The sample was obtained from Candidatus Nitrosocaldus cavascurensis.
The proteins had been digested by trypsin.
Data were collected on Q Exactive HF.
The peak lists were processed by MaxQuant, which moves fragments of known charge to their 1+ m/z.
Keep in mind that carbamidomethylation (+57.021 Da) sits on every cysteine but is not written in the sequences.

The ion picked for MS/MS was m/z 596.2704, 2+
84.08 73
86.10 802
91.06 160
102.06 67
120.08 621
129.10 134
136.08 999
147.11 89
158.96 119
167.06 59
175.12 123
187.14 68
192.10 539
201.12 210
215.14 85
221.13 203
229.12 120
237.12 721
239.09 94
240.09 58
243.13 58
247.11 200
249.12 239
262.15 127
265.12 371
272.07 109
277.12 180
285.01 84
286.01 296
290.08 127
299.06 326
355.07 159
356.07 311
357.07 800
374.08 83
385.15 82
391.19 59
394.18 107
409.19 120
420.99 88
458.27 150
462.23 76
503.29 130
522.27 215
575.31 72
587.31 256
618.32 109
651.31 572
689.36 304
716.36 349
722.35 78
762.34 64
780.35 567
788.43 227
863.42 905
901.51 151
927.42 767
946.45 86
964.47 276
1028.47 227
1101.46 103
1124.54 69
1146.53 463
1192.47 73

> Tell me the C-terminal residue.
R (arginine).

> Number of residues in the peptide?
Its length is 9 residues.

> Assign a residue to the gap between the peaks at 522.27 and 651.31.
The difference is 129.04, which corresponds to glutamate (E), residue mass 129.04.

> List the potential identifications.
YTFEELM[+15.9949]SR (0.99)

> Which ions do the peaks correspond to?
m/z 175.12: y(1)
m/z 262.15: y(2)
m/z 409.19: y(3)
m/z 522.27: y(4)
m/z 651.31: y(5)
m/z 780.35: y(6)
m/z 927.42: y(7)
m/z 1028.47: y(8)
m/z 265.12: b(2)
m/z 458.27: y(4)-CH4SO
m/z 587.31: y(5)-CH4SO
m/z 716.36: y(6)-CH4SO
m/z 762.34: y(6)-H2O
m/z 863.42: y(7)-CH4SO
m/z 964.47: y(8)-CH4SO
m/z 247.11: b(2)-H2O
m/z 394.18: b(3)-H2O
m/z 237.12: a(2)
m/z 215.14: int. EL-CO
m/z 221.13: int. TF-CO
m/z 243.13: int. EL
m/z 249.12: int. TF
m/z 277.12: int. FE
m/z 86.10: immonium L/I
m/z 102.06: immonium E
m/z 120.08: immonium F
m/z 136.08: immonium Y